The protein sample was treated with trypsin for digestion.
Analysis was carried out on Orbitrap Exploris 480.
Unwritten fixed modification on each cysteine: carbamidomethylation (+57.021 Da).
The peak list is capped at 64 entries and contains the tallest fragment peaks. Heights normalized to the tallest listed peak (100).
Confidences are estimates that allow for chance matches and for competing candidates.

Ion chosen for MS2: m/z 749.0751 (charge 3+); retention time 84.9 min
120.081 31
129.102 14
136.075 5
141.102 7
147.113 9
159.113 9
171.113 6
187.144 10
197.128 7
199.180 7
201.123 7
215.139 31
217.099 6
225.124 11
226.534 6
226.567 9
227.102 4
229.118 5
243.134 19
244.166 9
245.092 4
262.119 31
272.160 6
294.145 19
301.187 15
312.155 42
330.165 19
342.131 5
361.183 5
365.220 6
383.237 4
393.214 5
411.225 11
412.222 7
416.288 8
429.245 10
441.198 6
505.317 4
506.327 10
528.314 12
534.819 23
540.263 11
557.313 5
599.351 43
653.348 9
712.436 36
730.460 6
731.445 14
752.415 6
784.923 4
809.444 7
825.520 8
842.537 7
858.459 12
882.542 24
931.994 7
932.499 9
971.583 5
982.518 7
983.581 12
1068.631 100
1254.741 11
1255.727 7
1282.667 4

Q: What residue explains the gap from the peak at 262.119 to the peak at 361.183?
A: Delta = 99.064; match: valine (V) (residue mass 99.068).

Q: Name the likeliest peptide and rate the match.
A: {"FNVTLKDISDETGLIAVQGPK": "99%"}

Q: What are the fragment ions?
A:
mz,ion
120.08,F immonium
129.10,y1-H2O
147.11,y1
244.17,y2
245.09,b2-NH3
262.12,b2
272.16,internal TGL
301.19,y3
361.18,b3
412.22,y4-NH3
429.25,y4
528.31,y5
557.31,b5-H2O
599.35,y6
712.44,y7
825.52,y8
882.54,y9
983.58,y10
Probably co-isolated: ELSVPEDVVIVGIK, 2+, precursor 748.93. Ions: b2 243.13, b3 330.17, y4 416.29, y8 842.54, y9 971.58, y10 1068.63